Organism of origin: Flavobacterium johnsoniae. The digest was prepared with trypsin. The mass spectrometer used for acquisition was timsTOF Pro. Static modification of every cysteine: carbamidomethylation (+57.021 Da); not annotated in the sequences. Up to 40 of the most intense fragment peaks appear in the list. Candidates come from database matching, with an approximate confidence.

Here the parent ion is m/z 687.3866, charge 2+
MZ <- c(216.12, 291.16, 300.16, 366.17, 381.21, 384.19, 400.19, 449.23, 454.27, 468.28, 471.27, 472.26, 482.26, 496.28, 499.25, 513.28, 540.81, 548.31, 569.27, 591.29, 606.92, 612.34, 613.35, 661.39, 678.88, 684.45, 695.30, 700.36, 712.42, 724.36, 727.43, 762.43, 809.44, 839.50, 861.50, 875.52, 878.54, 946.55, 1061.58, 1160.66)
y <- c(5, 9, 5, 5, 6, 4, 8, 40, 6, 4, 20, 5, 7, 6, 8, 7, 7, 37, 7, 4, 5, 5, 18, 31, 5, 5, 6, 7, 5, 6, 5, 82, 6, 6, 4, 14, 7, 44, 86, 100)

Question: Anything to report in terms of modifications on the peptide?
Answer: No.

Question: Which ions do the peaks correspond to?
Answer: y12 = 1160.66 | y11 = 1061.58 | y8 = 762.43 | y10 = 946.55 | y5 = 449.23 | y6 = 548.31 | y7 = 661.39 | y9 = 875.52 | y3 = 291.16 | b5 = 499.25 | b8-NH3 = 809.44 | b6 = 612.34 | p-NH3²⁺ = 678.88

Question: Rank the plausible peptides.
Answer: NVVDAITLVSASGK
Assignment confidence: confident, 99%
Other candidates: none in contention

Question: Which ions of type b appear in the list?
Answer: b5 and b6.

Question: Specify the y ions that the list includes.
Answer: y3, y5, y6, y7, y8, y9, y10, y11 and y12.

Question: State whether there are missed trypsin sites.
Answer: No site was missed.